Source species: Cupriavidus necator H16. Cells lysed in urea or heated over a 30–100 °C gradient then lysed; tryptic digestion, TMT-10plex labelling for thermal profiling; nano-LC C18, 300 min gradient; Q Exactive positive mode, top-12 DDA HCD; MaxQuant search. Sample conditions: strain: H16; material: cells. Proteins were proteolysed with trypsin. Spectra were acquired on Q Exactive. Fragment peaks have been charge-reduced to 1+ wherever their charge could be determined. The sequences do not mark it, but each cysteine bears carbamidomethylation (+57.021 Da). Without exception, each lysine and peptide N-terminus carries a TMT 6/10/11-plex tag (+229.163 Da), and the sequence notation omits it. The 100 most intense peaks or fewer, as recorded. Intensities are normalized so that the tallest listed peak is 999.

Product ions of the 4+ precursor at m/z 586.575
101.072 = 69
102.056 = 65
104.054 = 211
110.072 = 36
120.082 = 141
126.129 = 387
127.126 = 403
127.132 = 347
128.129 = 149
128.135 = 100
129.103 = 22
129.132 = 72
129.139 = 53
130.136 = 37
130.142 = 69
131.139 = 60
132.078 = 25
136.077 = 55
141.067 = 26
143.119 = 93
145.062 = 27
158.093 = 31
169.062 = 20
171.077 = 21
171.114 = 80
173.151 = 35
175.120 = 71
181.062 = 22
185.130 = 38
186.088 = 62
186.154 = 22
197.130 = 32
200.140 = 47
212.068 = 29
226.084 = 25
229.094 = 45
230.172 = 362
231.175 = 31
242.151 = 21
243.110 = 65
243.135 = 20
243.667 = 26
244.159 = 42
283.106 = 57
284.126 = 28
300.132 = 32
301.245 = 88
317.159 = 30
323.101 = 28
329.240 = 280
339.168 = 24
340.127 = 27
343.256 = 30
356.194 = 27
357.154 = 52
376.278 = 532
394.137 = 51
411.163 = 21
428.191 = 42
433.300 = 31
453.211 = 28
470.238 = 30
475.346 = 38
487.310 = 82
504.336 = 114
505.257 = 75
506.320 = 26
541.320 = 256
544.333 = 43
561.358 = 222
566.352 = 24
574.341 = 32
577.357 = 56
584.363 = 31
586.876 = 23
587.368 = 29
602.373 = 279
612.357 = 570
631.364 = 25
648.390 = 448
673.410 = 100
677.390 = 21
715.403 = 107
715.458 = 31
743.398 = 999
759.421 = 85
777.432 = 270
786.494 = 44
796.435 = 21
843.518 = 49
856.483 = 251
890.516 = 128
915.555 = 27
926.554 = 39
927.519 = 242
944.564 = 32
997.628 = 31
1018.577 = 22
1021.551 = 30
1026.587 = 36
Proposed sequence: VPDAMIAVANNQLESGQK
How sure: 99%
Mods: only the fixed ones | Formula: C95[13C]8H173N25[15N]2O32S | Explained intensity: 80% | Bonds covered: 14 of 17 | Measured neutral mass: 2342.271 Da | Residues whose order the peaks leave open: P2-D3, A9-N11
Peak assignments:
ion	m/z
y1+	376.278
y2+	504.336
y3+	561.358
y4+	648.390
y5+	777.432
y6+	890.516
y7+	1018.577
b1+	329.240
b3+	541.320
b4+	612.357
b5+	743.398
b6+	856.483
b7+	927.519
b8+	1026.587
y2-NH3+	487.310
y2-NH3++	244.159
y3-NH3+	544.333
y4-NH3+	631.364
y5-H2O+	759.421
a1+	301.245
a4+	584.363
a5+	715.403
AV-CO internal	143.119
SG internal	145.062
AN-CO internal	158.093
AV internal	171.114
IA internal	185.130
AN internal	186.088
NN internal	229.094
QL internal	242.151
NQ internal	243.110
LE internal	243.135
PDA internal	284.126
ANN internal	300.132
NQL internal	356.194
NNQ internal	357.154
ANNQ internal	428.191
NNQL internal	470.238
imm Q	101.072
imm E	102.056
imm M	104.054
tag ion	230.172
tag reporter	126.129
tag reporter	127.126
tag reporter	127.132
tag reporter	128.129
tag reporter	128.135
tag reporter	129.132
tag reporter	129.139
tag reporter	130.136
tag reporter	130.142
tag reporter	131.139
tag ion isotope	231.175